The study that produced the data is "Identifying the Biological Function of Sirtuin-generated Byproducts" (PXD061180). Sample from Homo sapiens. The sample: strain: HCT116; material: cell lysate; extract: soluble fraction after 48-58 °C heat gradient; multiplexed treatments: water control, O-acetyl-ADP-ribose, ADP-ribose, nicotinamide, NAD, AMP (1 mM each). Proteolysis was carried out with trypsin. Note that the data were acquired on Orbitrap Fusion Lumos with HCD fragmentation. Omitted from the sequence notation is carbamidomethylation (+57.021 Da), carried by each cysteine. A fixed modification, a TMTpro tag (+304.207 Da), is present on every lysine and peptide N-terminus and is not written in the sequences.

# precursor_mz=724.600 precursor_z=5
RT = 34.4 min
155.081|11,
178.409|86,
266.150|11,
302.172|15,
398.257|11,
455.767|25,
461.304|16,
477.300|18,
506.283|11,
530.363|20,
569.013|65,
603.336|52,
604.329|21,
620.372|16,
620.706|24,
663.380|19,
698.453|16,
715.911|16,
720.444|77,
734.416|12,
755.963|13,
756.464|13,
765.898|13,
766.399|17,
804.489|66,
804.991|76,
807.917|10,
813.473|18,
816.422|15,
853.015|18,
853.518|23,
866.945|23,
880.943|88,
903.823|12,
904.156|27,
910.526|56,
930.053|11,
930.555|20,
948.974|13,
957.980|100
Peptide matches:
#1 TAWAETSRPPETEPGPPAPKPPLPPPHR (very strong)
Chemical formula: C153[13C]14H258N40[15N]4O45
Bond coverage: 15 of 27
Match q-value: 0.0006
From protein: Protein PRRC2A (PRRC2A, P48634)
Residues: 390-417
Measured neutral mass: 3617.964 Da
Order taken from the database: T1-A2, E5-R8, P9-E11, P14-G15, P19-K20, P22-L23, P25-R28
Annotation: 506.283 y4, 603.336 y5, 302.172 y5^2, 813.473 y7, 910.526 y8, 455.767 y8^2, 720.444 y10^2, 755.963 y11^2, 804.489 y12^2, 853.015 y13^2, 569.013 y13^3, 930.053 y15^2, 620.372 y15^3, 477.300 b2, 663.380 b3, 734.416 b4, 604.329 b8^2, 765.898 b11^2, 816.422 b12^2, 880.943 b13^2, 957.980 b15^2, 903.823 b20^3, 948.974 b15-H2O^2, 155.081 int(PG), 266.150 int(PPA), 530.363 int(PK), 698.453 int(PAPK), 620.706 y15^3 M+1, 756.464 y11^2 M+1, 766.399 b11^2 M+1, 804.991 y12^2 M+1, 853.518 y13^2 M+1, 904.156 b20^3 M+1, 930.555 y15^2 M+1